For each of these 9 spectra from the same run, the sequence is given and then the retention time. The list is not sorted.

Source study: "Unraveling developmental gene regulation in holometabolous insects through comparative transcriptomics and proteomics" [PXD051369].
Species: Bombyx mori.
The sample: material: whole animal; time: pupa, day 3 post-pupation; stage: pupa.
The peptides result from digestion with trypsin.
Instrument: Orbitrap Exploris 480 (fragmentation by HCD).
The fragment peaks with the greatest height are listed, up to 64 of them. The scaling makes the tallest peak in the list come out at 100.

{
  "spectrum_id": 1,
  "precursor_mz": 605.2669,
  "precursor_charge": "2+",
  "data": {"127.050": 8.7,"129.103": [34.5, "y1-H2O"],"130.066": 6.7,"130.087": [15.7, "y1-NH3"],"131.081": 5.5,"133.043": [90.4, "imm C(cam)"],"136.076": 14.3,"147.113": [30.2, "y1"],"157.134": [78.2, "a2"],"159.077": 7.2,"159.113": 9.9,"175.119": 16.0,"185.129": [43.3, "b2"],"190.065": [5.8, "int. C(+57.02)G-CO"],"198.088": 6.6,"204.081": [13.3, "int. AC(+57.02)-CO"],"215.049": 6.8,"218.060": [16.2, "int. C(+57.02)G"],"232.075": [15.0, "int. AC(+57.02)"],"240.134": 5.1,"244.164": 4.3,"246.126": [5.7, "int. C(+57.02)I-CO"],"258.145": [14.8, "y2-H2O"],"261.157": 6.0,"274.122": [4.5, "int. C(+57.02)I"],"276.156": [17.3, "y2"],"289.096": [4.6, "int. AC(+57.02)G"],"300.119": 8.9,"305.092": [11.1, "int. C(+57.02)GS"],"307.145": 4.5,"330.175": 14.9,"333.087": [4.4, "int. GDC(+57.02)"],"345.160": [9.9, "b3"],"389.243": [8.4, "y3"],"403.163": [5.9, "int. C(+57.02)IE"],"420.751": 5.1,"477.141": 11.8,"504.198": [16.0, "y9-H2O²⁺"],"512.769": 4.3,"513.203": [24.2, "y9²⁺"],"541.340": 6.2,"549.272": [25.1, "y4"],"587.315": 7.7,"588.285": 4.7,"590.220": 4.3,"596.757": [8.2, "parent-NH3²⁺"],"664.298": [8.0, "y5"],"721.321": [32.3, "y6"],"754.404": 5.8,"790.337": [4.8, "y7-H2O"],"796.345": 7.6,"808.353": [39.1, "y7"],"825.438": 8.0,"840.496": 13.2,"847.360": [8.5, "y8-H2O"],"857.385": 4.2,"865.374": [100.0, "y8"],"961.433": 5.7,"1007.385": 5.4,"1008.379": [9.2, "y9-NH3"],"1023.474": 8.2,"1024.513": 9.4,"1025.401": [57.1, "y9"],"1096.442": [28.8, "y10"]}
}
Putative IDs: {"LAC(+57.02)GSGDC(+57.02)IEK": "99%"}
Elution time: 32.8 minutes

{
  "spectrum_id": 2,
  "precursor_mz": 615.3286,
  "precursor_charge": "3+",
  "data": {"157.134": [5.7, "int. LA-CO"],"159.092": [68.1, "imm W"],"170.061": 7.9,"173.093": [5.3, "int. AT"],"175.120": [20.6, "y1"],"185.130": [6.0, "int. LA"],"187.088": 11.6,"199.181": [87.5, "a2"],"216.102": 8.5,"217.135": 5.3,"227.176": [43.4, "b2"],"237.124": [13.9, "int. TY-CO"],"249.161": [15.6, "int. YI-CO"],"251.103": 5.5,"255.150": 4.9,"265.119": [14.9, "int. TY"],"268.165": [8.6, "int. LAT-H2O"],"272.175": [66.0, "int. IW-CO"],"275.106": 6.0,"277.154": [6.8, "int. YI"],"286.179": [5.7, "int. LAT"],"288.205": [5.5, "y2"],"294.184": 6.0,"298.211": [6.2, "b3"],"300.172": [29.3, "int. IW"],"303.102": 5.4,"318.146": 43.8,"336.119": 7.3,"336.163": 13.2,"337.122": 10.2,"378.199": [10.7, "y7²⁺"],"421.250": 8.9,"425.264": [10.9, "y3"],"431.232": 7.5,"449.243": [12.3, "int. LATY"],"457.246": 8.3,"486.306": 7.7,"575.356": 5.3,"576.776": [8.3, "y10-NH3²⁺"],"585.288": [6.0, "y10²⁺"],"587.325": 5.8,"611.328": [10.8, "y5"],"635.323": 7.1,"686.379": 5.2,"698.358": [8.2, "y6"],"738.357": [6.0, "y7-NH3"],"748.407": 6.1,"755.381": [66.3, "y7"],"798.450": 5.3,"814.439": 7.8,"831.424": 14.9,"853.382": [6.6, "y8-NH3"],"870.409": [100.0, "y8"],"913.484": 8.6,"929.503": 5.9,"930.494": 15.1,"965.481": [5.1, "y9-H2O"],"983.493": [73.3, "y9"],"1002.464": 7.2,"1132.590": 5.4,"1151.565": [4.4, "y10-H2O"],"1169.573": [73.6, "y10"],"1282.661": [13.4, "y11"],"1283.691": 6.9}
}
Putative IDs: {"ILATYIWIDGSGEHLR": "99%"}
Elution time: 96.6 minutes

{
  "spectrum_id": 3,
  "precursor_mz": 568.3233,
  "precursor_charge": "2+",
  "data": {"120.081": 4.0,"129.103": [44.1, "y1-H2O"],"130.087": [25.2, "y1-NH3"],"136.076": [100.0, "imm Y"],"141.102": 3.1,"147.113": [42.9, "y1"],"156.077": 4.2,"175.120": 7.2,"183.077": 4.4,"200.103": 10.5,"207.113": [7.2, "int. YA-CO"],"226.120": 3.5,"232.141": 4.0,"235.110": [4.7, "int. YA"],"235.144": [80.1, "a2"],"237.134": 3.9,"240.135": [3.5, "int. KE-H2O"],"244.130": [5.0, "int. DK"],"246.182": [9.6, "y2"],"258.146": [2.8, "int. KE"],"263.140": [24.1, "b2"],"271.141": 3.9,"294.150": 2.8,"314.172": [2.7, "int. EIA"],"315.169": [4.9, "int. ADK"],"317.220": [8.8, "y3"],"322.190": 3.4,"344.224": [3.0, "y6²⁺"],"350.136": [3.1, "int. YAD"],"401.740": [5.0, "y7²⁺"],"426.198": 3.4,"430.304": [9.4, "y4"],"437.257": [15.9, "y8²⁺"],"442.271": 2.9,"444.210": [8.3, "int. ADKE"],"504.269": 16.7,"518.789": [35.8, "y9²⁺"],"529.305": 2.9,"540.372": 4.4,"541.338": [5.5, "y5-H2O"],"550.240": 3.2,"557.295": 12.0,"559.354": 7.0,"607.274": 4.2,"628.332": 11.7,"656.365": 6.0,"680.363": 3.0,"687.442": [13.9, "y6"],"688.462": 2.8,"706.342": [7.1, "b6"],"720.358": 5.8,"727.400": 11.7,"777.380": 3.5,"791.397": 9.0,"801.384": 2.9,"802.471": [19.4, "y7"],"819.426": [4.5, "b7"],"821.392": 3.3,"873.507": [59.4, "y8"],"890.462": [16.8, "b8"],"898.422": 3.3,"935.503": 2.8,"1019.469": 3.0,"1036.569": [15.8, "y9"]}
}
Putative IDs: {"VYADKEIAVK": "99%"}
Elution time: 38.8 minutes

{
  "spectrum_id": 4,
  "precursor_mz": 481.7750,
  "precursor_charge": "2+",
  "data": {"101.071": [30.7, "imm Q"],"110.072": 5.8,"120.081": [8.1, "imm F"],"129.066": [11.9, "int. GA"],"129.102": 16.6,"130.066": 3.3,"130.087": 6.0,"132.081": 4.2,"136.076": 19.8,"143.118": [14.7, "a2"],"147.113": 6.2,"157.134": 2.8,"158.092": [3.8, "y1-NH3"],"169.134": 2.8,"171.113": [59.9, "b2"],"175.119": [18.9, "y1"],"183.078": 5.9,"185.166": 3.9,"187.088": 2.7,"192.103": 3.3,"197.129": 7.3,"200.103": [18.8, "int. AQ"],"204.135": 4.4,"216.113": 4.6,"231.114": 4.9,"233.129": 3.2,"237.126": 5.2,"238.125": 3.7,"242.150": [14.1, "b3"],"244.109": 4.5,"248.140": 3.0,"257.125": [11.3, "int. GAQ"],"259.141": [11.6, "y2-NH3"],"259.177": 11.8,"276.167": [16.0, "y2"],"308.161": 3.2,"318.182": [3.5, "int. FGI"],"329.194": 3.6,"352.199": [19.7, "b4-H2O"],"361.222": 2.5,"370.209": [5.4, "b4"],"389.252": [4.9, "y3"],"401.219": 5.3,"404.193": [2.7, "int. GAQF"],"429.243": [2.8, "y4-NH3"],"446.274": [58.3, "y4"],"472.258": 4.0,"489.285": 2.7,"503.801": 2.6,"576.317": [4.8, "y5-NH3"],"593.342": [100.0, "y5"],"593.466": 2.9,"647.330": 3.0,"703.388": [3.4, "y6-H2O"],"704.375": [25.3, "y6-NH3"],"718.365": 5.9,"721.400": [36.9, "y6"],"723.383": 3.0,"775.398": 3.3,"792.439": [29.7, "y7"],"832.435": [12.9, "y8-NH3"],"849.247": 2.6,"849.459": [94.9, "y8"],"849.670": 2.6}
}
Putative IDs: {"LGAQFGITR": "99%"}
Elution time: 60.7 minutes

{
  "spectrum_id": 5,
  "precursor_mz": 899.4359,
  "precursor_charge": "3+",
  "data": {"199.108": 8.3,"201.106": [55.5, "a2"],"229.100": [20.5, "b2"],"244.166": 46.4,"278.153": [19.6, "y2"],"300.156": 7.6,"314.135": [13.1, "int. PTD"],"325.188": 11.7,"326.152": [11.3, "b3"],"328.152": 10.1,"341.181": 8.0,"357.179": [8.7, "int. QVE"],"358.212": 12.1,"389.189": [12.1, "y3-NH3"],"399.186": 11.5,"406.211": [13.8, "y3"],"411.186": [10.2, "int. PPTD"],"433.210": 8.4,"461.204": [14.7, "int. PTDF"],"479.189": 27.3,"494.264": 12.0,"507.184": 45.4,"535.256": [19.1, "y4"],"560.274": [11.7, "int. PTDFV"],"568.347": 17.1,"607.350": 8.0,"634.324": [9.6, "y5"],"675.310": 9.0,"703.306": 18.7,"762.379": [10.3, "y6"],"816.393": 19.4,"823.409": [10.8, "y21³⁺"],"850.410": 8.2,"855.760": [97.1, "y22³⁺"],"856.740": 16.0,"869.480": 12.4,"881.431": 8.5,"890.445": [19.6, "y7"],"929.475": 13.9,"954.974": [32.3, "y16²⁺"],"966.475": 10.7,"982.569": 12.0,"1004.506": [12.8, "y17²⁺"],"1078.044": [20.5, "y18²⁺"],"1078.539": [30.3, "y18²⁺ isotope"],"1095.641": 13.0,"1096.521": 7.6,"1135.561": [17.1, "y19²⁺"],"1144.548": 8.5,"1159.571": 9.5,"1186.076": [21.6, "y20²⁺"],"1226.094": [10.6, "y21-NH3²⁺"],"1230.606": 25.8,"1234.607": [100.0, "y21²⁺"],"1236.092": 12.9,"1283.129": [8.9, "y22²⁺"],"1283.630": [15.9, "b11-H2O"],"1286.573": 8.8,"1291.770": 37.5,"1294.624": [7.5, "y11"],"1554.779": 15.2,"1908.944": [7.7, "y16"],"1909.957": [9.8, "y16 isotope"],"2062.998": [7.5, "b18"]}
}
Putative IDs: {"MPPTDFVPRPYTGPSYQQVEQMK": "99%"}
Elution time: 88.2 minutes

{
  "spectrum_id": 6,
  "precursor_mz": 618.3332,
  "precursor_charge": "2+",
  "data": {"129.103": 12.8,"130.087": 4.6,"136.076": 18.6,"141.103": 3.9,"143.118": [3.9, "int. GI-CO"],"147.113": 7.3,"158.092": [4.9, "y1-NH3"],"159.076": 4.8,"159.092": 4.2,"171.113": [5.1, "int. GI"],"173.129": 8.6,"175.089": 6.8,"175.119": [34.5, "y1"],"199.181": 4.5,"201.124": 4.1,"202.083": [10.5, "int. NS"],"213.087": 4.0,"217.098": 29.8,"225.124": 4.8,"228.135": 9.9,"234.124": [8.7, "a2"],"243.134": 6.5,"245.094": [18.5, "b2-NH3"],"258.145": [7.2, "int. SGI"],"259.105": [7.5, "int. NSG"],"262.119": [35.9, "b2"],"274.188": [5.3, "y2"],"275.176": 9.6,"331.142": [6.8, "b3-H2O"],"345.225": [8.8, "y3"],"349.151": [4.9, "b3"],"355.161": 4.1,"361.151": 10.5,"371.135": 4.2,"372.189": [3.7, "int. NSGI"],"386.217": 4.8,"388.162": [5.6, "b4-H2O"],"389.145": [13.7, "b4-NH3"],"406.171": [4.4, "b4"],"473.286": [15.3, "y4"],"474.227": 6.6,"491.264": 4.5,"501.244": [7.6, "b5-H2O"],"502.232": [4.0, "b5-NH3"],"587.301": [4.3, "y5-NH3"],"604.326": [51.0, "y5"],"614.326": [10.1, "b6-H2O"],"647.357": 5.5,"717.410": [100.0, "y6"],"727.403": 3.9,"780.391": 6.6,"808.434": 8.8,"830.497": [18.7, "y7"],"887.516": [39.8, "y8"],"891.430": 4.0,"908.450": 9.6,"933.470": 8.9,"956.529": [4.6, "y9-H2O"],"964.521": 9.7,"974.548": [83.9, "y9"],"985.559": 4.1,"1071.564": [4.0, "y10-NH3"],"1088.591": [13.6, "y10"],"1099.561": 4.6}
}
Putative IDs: {"FNSGIIMQAVR": "99%"}
Elution time: 83.4 minutes

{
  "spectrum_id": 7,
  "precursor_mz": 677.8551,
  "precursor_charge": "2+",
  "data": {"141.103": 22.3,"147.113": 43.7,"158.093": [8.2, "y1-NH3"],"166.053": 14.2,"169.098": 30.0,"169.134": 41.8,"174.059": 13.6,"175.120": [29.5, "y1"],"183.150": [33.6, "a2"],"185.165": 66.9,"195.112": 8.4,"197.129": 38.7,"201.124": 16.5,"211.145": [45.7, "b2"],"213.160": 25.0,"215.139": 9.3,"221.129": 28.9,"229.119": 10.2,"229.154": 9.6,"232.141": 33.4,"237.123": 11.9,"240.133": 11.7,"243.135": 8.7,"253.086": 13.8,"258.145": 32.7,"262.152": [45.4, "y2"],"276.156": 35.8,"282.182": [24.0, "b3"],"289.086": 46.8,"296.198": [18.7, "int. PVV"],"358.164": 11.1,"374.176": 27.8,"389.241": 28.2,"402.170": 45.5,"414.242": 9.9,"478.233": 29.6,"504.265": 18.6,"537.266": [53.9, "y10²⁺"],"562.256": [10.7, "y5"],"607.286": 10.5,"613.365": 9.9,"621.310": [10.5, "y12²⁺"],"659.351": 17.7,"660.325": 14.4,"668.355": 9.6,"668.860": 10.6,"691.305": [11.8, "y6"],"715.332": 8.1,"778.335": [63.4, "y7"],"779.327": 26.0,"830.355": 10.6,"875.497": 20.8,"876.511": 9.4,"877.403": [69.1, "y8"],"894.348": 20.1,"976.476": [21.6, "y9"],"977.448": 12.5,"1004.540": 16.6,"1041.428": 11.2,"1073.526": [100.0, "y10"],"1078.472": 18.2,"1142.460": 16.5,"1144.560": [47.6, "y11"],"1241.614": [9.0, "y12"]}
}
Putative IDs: {"LPAPVVSEANDSR": "99%"}
Apparently also in the isolation window: VITFDGDEPM(+15.99)SK (2+), giving y1 147.113, b2 213.160, y4 478.233, y7 779.327, y8 894.348, y9 1041.428
Elution time: 56.0 minutes

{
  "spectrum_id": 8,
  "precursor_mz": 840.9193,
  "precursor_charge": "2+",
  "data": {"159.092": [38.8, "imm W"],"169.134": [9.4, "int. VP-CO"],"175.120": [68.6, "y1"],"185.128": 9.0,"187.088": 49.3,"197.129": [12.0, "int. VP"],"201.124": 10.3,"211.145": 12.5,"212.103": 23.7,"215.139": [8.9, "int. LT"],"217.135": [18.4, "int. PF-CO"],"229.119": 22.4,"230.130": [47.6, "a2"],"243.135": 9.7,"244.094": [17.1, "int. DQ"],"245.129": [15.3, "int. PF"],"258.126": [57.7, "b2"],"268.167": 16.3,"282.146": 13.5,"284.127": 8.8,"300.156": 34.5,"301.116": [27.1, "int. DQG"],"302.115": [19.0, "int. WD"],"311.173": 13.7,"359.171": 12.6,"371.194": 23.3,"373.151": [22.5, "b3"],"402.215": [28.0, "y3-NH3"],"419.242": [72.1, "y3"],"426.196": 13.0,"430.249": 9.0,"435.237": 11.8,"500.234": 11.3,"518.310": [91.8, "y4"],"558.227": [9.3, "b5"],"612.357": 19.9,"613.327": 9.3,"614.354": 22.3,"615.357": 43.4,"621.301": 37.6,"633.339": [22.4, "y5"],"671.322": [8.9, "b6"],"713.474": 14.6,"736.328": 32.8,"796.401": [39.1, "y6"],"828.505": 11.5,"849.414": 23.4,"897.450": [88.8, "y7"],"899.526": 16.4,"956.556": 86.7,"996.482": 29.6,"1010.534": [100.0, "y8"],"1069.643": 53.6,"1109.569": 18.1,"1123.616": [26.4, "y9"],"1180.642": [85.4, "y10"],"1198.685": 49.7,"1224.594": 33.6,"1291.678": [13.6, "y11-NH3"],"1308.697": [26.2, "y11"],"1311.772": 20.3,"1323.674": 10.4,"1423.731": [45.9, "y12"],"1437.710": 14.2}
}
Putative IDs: {"AWDQGLLTYDVPFR": "90%"}
Elution time: 108.9 minutes

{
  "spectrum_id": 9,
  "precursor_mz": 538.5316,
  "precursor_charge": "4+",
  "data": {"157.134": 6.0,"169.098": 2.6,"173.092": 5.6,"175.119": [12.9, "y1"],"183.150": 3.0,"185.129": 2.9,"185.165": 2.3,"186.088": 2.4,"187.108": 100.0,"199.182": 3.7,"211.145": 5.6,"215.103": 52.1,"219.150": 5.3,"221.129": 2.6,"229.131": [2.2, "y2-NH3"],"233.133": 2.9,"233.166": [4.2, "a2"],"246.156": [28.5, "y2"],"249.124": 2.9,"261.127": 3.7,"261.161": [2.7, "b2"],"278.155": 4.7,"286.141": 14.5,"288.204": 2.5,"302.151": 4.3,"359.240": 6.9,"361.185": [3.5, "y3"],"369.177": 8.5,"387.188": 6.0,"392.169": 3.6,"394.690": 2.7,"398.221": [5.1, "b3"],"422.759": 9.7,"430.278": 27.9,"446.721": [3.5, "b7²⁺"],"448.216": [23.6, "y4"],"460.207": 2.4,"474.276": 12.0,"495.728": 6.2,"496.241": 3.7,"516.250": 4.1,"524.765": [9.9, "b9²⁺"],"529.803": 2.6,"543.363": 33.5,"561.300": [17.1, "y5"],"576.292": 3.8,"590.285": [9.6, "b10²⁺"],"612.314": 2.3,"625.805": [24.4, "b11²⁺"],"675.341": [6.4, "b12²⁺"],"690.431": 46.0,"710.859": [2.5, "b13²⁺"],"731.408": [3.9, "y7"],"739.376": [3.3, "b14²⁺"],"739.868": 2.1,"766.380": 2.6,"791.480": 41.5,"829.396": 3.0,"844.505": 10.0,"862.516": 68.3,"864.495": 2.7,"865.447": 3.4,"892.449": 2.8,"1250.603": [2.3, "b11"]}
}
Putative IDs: {"IFHIDEHVGMAVAGLISDAR": "99%"}
Apparently also in the isolation window: DVATFIAAIR (2+), giving b2 215.103, b3 286.141, y2 288.204, y3 359.240, b4 387.188, y4 430.278, y5 543.363, y6 690.431, y7 791.480, y8 862.516
Elution time: 105.9 minutes